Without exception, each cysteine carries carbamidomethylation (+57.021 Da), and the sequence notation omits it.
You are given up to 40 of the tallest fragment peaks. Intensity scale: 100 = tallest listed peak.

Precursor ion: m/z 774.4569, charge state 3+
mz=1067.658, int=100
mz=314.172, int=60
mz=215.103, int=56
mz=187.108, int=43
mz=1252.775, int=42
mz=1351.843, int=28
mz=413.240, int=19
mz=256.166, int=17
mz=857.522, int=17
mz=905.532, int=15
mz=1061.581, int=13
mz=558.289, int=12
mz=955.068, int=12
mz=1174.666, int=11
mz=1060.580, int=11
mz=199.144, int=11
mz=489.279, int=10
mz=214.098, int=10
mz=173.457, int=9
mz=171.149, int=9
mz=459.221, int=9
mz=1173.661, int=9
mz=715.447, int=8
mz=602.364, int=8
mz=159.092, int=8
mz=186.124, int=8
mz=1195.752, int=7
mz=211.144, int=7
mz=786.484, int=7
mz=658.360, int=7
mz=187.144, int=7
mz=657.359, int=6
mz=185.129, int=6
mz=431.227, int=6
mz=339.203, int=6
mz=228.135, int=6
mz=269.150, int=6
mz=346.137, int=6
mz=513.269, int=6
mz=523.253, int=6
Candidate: DVVVVGSSNIVGKPIAALILNSR, 0.99
Precursor mass error: +0.4 ppm
Matched intensity: 78%
Bond coverage: 13 of 22
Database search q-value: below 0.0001
From protein: Bifunctional protein FolD (folD, Q8RDM4)
Position in protein: 159-181
Residues whose order the peaks leave open: D1-V2, G6-I10, P14-I15, L20-R23
Annotation: 489.28 is y4, 602.36 is y5, 715.45 is y6, 786.48 is y7, 857.52 is y8, 1067.66 is y10, 1195.75 is y11, 1252.78 is y12, 1351.84 is y13, 905.53 is y18^2, 955.07 is y19^2, 215.10 is b2, 314.17 is b3, 413.24 is b4, 187.11 is a2, 171.15 is VV-CO internal, 185.13 is IA internal, 186.12 is GK internal, 199.14 is VV internal, 211.14 is PI internal, 228.14 is NI internal, 256.17 is VVG internal, 346.14 is GSSN internal

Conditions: organism=Fusobacterium nucleatum subsp. nucleatum ATCC 23726. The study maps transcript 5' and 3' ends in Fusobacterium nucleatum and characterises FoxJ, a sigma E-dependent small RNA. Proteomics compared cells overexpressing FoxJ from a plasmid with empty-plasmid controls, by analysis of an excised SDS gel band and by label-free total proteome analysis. Conditions of this sample: strain: ATCC 23726; material: cells; genome: NZ_CP028109.1. Proteins were cut into peptides with trypsin. Fragmentation was carried out by HCD, with Orbitrap Fusion as the instrument.